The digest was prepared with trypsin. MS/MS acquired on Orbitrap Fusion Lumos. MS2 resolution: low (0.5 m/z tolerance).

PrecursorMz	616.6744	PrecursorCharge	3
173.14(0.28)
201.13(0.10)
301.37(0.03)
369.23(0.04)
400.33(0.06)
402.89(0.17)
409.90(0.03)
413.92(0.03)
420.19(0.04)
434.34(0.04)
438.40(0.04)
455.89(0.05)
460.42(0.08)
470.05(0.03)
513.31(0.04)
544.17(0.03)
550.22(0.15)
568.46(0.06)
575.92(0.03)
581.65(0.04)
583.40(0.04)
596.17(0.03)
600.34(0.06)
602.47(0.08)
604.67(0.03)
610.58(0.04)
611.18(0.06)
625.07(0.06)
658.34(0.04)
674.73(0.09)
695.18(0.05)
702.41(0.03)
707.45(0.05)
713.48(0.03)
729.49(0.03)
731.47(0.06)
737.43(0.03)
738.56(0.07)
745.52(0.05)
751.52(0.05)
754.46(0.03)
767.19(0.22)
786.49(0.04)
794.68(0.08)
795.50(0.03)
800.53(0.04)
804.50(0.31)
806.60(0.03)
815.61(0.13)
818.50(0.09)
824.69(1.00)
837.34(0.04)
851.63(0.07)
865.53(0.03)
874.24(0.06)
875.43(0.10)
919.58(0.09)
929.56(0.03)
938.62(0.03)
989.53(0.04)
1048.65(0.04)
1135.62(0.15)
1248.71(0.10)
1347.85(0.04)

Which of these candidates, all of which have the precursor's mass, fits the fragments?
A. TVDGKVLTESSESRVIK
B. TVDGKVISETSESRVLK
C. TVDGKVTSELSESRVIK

B - TVDGKVISETSESRVLK.

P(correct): 99%
Matched peaks: y5 602.47, y6 +E 731.47, y7 +S 818.50, y7^2 409.90, y8 +T 919.58, y8^2 460.42, y9 +E 1048.65, y10 +S 1135.62, y10^2 568.46, y11 +I 1248.71, y11^2 625.07, y12 +V 1347.85, y12^2 674.73, y13^2 +K 738.56, y14^2 +G 767.19, y15^2 +D 824.69, y16^2 +V 874.24, b2 +TV 201.13, b6 600.34, b9 +ISE 929.56, b14^2 745.52, b16^2 +VL 851.63, y13-H2O^2 729.49, y15-H2O^2 815.61, a2 173.14, y15^3 or b11-H2O^2 550.22